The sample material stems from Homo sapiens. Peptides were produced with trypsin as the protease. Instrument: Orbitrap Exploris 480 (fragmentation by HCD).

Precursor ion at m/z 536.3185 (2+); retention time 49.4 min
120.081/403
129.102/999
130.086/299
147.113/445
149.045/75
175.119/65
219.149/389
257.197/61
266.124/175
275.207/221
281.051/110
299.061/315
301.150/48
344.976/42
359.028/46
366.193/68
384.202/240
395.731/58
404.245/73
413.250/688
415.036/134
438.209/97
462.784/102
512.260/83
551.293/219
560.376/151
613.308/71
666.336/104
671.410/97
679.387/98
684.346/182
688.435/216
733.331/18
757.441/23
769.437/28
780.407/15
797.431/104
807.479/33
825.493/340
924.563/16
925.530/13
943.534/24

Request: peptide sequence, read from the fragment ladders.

The precursor is at m/z 536.3185, its charge is 2+, and its neutral mass is 1070.622 Da.

Here is the y series, read from the C-terminus and starting from water plus a proton (19.018):
y1 147.113: +128.095 = K
y2 275.207: +128.094 = K
y? 560.376: +285.169 = a gap, not read here
y? 688.435: +128.059 = Q
y? 825.493: +137.058 = H
y? 924.563: +99.070 = V
Going from the last y ion to the whole peptide (MH+): 147.07 = F

b ions, from the N-terminus, starting at a proton (1.007):
b? 384.202: +383.195 = a gap, not read here
b? 512.260: +128.058 = Q
b? 613.308: +101.048 = T
b? 684.346: +71.038 = A
b? 797.431: +113.085 = L/I
b? 925.530: +128.099 = K
Final b -> MH+ less water: 128.09 = K

The peptide FVHQTAIKK is the match, with a theoretical mass of 1070.624 Da. Telling L from I takes more than these masses.

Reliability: 99%
Fragment assignments: immonium F (120.08), y1-H2O (129.10), y1-NH3 (130.09), y1 (147.11), a2 (219.15), y2-H2O (257.20), internal-HQ (266.12), y2 (275.21), internal-QTA (301.15), b3-H2O (366.19), b3 (384.20), y7-H2O++ (404.25), y7++ (413.25), internal-HQTA (438.21), y8++ (462.78), b4 (512.26), y5 (560.38), b5 (613.31), b6-H2O (666.34), y6-NH3 (671.41), b6 (684.35), y6 (688.44), a7 (769.44), b7-NH3 (780.41), b7 (797.43), y7-H2O (807.48), y7 (825.49), y8 (924.56), b8 (925.53)